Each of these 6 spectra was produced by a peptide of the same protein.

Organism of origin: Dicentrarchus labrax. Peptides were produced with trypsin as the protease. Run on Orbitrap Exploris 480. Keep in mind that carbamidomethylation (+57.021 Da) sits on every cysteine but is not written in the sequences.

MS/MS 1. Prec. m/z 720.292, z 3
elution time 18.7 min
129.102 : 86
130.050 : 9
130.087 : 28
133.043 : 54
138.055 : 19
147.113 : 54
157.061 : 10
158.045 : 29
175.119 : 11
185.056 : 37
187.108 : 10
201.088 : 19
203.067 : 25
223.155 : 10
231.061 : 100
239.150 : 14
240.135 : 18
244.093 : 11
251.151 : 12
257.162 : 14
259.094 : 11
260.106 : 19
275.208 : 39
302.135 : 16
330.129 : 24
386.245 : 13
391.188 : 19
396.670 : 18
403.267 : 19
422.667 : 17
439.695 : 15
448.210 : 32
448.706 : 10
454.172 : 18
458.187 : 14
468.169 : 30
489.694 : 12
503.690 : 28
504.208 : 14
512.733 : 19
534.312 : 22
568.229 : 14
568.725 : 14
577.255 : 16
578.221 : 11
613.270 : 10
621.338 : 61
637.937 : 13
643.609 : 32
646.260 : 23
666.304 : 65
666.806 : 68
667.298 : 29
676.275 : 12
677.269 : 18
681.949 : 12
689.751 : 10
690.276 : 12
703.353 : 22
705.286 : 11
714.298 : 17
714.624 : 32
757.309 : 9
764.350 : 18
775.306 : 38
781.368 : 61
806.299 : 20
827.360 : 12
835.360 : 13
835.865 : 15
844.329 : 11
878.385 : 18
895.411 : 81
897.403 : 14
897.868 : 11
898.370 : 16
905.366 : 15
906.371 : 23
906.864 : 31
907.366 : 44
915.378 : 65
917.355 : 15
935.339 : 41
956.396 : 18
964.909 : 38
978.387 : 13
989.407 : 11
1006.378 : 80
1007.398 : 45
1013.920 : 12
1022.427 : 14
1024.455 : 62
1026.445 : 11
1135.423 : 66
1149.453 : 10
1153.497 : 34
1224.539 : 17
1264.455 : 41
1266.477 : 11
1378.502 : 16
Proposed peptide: N(deam)DVCRECAEENCSMQKK
Probability: 99%
Assignments: y_1-18 (129.102), y_1-17 (130.087), imm. C(cam) (133.043), y_1 (147.113), internal-AE (201.088), a_2 (203.067), b_2 (231.061), internal-EN (244.093), internal-QK (257.162), internal-EE (259.094), internal-VC (260.106), y_2 (275.208), a_3 (302.135), b_3 (330.129), y_3-17 (386.245), y_6^2+ (391.188), y_3 (403.267), y_7-17^2+ (439.695), y_7^2+ (448.210), b_7^2+ (468.169), b_8^2+ (503.690), y_8^2+ (512.733), y_4 (534.312), y_9^2+ (577.255), y_5 (621.338), y_15^3+ (643.609), b_5 (646.260), y_16^3+ (681.949), b_11^2+ (689.751), p-18^3+ (714.298), p-17^3+ (714.624), y_12^2+ (757.309), y_6-17 (764.350), b_6 (775.306), y_6 (781.368), y_13^2+ (835.360), y_13^2+ isotope (835.865), y_7-17 (878.385), y_7 (895.411), y_14-18^2+ (906.371), y_14-17^2+ (906.864), y_14-17^2+ isotope (907.366), y_14^2+ (915.378), b_7 (935.339), y_15-17^2+ (956.396), y_15^2+ (964.909), b_8 (1006.378), y_16-17^2+ (1013.920), y_16^2+ (1022.427), y_8 (1024.455), b_9 (1135.423), y_9 (1153.497), y_10 (1224.539), b_10 (1264.455), b_11 (1378.502)

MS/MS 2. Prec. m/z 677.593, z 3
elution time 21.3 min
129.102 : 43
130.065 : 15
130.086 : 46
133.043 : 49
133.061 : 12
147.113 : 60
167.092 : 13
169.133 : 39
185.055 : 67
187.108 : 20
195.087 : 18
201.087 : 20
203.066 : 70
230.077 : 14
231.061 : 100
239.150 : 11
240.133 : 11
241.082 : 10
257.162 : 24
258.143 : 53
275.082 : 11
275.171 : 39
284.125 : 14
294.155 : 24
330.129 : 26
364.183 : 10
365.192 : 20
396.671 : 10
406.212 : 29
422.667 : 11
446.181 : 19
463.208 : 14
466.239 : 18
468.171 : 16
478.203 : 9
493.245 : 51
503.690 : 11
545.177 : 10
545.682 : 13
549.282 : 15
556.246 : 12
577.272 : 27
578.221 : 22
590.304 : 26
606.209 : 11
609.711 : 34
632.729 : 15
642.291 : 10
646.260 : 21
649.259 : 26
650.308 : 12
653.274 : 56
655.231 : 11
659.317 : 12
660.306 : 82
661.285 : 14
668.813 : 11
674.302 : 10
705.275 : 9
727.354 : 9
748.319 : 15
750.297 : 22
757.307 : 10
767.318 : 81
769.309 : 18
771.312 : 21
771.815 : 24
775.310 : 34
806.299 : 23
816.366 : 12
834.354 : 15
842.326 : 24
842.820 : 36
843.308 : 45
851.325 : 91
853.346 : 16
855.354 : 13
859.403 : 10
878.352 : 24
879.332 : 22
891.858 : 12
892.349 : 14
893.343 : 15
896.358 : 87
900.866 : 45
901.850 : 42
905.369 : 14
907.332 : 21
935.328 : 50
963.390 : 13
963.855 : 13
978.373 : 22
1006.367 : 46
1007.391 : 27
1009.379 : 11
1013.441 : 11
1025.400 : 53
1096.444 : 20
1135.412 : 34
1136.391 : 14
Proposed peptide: N(deam)DVCRECAEENCSMQK
Probability: 95%
Assignments: y_1-18 (129.102), y_1-17 (130.086), imm. C(cam) (133.043), y_1 (147.113), internal-AE (201.087), a_2 (203.066), b_2 (231.061), y_2-18 (257.162), y_2-17 (258.143), internal-NC (275.082), y_2 (275.171), b_3 (330.129), y_3 (406.212), internal-CRE (446.181), b_7^2+ (468.171), y_4 (493.245), b_8^2+ (503.690), internal-CREC (606.209), b_10^2+ (632.729), b_5 (646.260), y_5 (653.274), y_6-17 (750.297), y_6 (767.318), y_12^2+ (771.312), y_12^2+ isotope (771.815), b_6 (775.310), y_13-18^2+ (842.326), y_13-17^2+ (842.820), y_13^2+ (851.325), y_7-18 (878.352), y_7-17 (879.332), y_14-18^2+ (891.858), y_14-17^2+ (892.349), y_7 (896.358), y_14^2+ (900.866), b_7 (935.328), a_8 (978.373), b_8 (1006.367), y_8-18 (1007.391), y_8 (1025.400), y_9 (1096.444), b_9 (1135.412)

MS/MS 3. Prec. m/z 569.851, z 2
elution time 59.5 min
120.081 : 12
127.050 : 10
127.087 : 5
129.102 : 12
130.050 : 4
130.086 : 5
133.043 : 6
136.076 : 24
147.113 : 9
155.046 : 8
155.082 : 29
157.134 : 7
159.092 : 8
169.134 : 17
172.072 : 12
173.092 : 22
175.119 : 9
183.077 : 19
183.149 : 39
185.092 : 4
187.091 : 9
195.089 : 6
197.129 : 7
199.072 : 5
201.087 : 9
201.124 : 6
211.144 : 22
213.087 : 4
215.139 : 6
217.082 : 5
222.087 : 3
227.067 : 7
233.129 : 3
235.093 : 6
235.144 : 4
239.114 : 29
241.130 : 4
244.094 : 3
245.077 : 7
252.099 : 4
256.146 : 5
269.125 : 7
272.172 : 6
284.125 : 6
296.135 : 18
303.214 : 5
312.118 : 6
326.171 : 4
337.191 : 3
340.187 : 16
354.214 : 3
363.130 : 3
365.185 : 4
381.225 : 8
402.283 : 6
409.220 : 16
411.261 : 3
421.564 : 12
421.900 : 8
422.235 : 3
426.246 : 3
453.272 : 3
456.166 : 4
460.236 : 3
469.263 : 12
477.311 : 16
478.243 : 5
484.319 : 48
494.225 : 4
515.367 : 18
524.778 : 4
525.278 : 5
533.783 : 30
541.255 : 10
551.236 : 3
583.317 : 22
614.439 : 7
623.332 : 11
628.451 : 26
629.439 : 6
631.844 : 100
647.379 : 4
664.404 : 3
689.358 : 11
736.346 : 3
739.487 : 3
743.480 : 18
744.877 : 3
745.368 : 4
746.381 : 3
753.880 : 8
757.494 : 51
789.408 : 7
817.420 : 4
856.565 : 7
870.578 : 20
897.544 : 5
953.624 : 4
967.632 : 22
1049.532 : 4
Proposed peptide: GNPLEIIVRK
Probability: 99%
Assignments: y_1-18 (129.102), y_1-17 (130.086), y_1 (147.113), b_2-17 (155.046), b_2 (172.072), a_3 (241.130), b_3-17 (252.099), b_3 (269.125), y_2 (303.214), internal-PLE (340.187), b_4-17 (365.185), y_3 (402.283), internal-PLEI (453.272), y_8^2+ (484.319), b_5-17 (494.225), y_4 (515.367), y_5 (628.451), y_6-18 (739.487), y_6 (757.494), y_7 (870.578), y_8 (967.632)

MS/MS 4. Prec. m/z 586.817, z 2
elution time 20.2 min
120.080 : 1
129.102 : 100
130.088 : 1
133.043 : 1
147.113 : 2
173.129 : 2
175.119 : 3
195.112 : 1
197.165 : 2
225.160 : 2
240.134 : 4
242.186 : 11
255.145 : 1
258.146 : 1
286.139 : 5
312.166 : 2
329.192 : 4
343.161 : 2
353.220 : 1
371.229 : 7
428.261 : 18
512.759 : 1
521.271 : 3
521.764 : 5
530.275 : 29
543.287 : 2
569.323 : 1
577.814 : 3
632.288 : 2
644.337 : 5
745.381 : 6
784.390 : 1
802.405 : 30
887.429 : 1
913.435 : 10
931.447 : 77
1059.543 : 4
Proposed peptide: IKEGTTDVGPR
Probability: 99%
Assignments: y_1 (175.119), b_2-17 (225.160), internal-KE-18 (240.134), b_2 (242.186), y_2-17 (255.145), internal-KE (258.146), y_3-17 (312.166), y_3 (329.192), b_3-18 (353.220), b_3 (371.229), y_4 (428.261), y_10-18^2+ (521.271), y_10-17^2+ (521.764), y_10^2+ (530.275), y_5 (543.287), p-18^2+ (577.814), y_6 (644.337), y_8-18 (784.390), y_8 (802.405), y_9-18 (913.435), y_9 (931.447), y_10 (1059.543)

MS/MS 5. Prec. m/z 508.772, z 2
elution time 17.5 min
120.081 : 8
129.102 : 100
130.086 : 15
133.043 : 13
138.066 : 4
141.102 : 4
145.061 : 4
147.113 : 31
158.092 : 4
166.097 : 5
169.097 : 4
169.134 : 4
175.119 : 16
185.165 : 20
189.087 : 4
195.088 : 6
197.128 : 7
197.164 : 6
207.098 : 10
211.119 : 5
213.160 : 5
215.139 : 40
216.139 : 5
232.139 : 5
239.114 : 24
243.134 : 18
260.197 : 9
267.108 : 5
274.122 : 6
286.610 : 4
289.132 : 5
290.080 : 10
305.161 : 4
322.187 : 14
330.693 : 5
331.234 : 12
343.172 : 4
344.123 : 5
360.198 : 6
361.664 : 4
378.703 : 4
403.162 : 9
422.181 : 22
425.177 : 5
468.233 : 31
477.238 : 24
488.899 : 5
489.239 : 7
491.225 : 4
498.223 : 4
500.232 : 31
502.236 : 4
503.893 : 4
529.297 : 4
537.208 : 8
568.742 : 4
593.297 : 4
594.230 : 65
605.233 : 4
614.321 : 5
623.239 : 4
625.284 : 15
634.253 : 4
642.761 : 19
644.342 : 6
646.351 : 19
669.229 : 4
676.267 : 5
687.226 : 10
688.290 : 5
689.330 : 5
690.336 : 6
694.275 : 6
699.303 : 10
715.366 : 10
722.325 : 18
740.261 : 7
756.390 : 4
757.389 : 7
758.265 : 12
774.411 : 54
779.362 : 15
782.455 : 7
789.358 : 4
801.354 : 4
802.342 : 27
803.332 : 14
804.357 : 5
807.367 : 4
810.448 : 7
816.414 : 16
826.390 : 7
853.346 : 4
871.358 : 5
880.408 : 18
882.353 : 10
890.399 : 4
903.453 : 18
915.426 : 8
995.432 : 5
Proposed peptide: LEQSRPVTS
Probability: 98%
Assignments: y_2-18 (189.087), y_2 (207.098), a_2 (215.139), b_2 (243.134), y_7-18^2+ (378.703), b_5 (614.321), y_6 (646.351), y_7-17 (757.389), y_7 (774.411), a_7 (782.455), b_7 (810.448), y_8 (903.453)

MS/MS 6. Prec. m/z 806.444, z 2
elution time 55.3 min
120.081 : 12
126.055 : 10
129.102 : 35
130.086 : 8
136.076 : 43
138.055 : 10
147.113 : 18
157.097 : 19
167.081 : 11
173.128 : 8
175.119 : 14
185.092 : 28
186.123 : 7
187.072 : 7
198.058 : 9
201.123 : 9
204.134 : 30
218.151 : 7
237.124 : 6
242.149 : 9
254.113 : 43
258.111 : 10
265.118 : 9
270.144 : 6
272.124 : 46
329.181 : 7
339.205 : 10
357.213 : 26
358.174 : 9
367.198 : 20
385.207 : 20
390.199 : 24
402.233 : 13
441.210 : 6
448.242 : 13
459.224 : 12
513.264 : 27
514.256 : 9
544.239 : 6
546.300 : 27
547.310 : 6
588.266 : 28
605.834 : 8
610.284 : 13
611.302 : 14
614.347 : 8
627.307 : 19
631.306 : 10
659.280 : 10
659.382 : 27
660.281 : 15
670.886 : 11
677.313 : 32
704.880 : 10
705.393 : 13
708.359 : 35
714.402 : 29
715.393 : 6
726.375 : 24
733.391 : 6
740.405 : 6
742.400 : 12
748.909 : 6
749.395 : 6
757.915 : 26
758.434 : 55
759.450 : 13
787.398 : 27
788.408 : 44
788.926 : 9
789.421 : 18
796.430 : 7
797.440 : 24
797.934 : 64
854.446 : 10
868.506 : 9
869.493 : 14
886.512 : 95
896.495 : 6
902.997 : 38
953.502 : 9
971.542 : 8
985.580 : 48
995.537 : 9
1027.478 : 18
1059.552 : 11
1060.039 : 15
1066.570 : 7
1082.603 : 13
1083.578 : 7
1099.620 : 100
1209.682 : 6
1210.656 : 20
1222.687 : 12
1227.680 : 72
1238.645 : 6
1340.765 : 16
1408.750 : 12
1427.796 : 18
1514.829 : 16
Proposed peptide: PSSLQNVQVLRGEGK
Probability: 99%
Assignments: y_1-18 (129.102), y_1-17 (130.086), y_1 (147.113), a_2 (157.097), b_2-18 (167.081), internal-SL-28 (173.128), b_2 (185.092), y_2-18 (186.123), internal-GE (187.072), internal-SL (201.123), y_2 (204.134), internal-LQ (242.149), b_3-18 (254.113), b_3 (272.124), internal-SLQ (329.181), a_4 (357.213), b_4-18 (367.198), b_4 (385.207), y_4 (390.199), b_5 (513.264), y_5 (546.300), y_11-17^2+ (605.834), b_6-17 (610.284), y_11^2+ (614.347), b_6 (627.307), y_6 (659.382), y_12^2+ (670.886), b_13^2+ (704.880), y_13-18^2+ (705.393), y_13^2+ (714.402), b_7 (726.375), b_14^2+ (733.391), y_14-18^2+ (748.909), y_14^2+ (757.915), p-18^2+ (797.440), p-17^2+ (797.934), y_8-18 (868.506), y_8 (886.512), b_9 (953.502), y_9 (985.580), y_10-17 (1082.603), y_10 (1099.620), y_11-17 (1210.656), b_11 (1222.687), y_11 (1227.680), y_12 (1340.765), b_13 (1408.750), y_13 (1427.796), y_14 (1514.829)

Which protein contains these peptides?
Complement C3 (LOC127354389, A0A8C4HN87).